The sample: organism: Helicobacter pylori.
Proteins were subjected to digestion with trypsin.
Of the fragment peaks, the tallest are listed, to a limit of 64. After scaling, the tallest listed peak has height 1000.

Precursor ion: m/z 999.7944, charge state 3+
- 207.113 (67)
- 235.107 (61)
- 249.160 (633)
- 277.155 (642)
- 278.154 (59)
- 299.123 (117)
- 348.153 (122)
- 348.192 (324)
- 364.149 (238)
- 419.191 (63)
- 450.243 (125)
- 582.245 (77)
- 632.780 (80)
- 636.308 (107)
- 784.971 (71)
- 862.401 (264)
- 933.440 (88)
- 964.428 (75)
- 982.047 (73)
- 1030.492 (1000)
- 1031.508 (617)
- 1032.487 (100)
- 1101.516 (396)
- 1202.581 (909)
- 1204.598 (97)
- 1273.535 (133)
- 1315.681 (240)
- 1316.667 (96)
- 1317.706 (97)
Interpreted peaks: 450.243 is y(4), 636.308 is y(6) +GE, 862.401 is y(8) +PE, 933.440 is y(9) +A, 1030.492 is y(10) +P, 1101.516 is y(11) +A, 1202.581 is y(12) +T, 1315.681 is y(13) +I, 277.155 is b(2) +IY, 348.192 is b(3) +A, 249.160 is a(2), 207.113 is int YA-28, 235.107 is int YA, 348.153 is int AEF, 364.149 is int YAE, 419.191 is int AEFA
What it could be: {"IYAEFAGYGESGDANHITAPAPEGEGAFR": "90%"}
Modified residues: none
Molecular formula: C133H189N35O45
Monoisotopic mass: 2996.3577 Da
Mass error: +1.2 ppm
Share of listed intensity explained: 76%
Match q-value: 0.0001
Neutral mass: 2996.361 Da
Order not fixed by the main ion series: I1-Y2, E4-H16, P22-E23, G24-E25, G26-R29